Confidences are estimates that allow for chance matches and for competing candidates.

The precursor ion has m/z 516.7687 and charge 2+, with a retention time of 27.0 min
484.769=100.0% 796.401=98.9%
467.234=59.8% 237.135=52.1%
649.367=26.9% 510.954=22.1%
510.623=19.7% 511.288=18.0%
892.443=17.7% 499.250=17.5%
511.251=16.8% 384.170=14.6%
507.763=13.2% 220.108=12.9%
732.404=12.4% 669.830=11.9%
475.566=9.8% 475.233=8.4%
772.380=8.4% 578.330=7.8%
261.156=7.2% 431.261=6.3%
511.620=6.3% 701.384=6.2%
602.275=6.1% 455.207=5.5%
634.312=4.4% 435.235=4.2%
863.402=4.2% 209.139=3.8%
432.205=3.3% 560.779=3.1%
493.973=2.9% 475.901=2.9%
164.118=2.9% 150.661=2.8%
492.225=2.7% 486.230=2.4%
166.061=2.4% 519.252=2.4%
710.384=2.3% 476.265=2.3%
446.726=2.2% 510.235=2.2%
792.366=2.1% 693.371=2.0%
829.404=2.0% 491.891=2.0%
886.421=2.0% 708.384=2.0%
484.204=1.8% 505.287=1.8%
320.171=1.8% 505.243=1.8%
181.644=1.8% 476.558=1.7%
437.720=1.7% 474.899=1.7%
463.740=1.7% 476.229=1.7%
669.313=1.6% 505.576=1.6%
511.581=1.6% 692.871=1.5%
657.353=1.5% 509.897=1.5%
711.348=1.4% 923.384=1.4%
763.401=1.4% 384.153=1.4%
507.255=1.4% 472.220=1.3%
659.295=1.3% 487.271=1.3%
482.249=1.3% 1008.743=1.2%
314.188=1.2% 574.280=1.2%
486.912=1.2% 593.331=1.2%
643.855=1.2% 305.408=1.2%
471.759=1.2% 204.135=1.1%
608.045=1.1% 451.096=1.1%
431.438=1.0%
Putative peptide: VHM(+15.99)AFGIGGK
Match probability: 99%
Other contenders: -
Modified residues: oxidation on M3; Chemical formula: C46H73N13O12S; Backbone bonds with an ion: 9 of 9; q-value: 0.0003; Measured neutral mass: 1031.523 Da; Residues whose order the peaks leave open: none
Interpreted peaks:
y(2): 204.14
y(3): 261.16
y(5): 431.26
y(6): 578.33
y(7): 649.37
y(8): 796.40
y(9)(2+): 467.23
b(2): 237.14
b(3): 384.17
b(4): 455.21
b(5): 602.28
b(6): 659.30
b(7): 772.38
b(8): 829.40
b(9): 886.42
y(8)-CH4SO: 732.40
y(9)-CH4SO(2+): 435.24
b(3)-CH4SO: 320.17
b(7)-CH4SO: 708.38
a(2): 209.14
a(5): 574.28
parent-CH4SO(2+): 484.77
parent-H2O(2+): 507.76

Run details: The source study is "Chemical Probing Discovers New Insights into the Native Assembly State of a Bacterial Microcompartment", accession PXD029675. The sample comes from Salmonella enterica subsp. enterica serovar Typhimurium str. LT2. The sample: strain: LT2; treatment: DSSO cross-linker. Digestion: trypsin. Data were collected with CID fragmentation on Orbitrap Fusion Lumos.